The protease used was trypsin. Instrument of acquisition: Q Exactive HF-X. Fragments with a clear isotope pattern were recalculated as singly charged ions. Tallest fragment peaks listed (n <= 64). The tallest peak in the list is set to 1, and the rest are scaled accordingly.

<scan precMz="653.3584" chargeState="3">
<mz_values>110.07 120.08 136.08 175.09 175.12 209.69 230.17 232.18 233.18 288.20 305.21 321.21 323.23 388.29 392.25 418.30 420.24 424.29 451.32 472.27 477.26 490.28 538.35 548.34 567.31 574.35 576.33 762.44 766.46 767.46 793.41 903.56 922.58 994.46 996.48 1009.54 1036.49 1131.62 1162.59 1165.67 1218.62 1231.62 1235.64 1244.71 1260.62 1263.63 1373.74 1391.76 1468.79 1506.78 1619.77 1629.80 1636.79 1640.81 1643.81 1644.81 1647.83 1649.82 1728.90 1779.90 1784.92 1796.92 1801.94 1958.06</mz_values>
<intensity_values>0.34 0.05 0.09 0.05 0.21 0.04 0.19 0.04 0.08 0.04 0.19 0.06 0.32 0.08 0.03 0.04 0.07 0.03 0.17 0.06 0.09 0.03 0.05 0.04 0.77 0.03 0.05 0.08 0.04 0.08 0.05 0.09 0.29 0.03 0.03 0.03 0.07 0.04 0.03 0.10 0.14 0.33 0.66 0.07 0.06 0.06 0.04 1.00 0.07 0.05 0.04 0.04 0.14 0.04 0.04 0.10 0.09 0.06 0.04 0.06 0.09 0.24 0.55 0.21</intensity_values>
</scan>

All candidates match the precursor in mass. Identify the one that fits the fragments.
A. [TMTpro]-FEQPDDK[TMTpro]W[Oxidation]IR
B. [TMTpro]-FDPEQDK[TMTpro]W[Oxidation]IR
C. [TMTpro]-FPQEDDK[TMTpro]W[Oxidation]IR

Option B: [TMTpro]-FDPEQDK[TMTpro]W[Oxidation]IR. The counts of b and y ions that match are 7 for A, 11 for B and 7 for C.

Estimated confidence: highly likely, 90%
Fragment matches: [(175.12, "y_1"), (288.20, "y_2"), (490.28, "y_3"), (922.58, "y_4"), (1165.67, "y_6"), (1391.76, "y_8"), (1506.78, "y_9"), (567.31, "b_2"), (793.41, "b_4"), (1036.49, "b_6"), (1468.79, "b_7"), (472.27, "y_3-H2O"), (1373.74, "y_8-H2O"), (424.29, "a_1"), (1958.06, "prec"), (120.08, "F immonium"), (305.21, "whole tag")]